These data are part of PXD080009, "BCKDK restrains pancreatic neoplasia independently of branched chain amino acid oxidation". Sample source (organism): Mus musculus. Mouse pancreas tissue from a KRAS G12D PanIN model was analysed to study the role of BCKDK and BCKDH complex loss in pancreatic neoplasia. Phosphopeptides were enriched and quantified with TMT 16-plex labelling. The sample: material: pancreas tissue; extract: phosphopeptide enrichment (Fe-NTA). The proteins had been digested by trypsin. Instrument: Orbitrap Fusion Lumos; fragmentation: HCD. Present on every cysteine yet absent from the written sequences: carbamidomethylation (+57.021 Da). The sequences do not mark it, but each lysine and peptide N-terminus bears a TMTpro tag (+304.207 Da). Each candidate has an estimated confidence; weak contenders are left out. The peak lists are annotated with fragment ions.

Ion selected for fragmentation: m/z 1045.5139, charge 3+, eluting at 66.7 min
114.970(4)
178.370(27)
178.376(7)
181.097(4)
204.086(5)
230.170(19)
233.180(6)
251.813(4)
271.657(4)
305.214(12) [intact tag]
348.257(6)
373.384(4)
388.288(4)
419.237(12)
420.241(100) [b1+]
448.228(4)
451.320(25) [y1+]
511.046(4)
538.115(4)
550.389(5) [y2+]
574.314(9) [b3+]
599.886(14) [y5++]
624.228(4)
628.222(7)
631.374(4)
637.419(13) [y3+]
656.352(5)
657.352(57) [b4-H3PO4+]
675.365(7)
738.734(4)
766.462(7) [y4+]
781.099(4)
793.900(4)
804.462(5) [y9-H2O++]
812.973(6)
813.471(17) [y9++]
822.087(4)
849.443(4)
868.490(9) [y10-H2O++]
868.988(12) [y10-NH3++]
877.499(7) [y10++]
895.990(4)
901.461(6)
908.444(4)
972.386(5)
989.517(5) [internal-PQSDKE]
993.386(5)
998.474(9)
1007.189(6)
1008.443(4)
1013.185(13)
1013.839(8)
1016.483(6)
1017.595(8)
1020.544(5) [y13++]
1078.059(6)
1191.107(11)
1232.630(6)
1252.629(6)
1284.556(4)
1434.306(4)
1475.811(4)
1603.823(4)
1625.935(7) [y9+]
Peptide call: DPGT(+79.97)PENGNDQPQSDKESVK
Match confidence: 0.75
Runners-up: DPGTPENGNDQPQS(+79.97)DKESVK, 0.15
Positional isomers that this scan does not fully resolve.
Organism: Mus musculus
Neutral mass: 3133.520 Da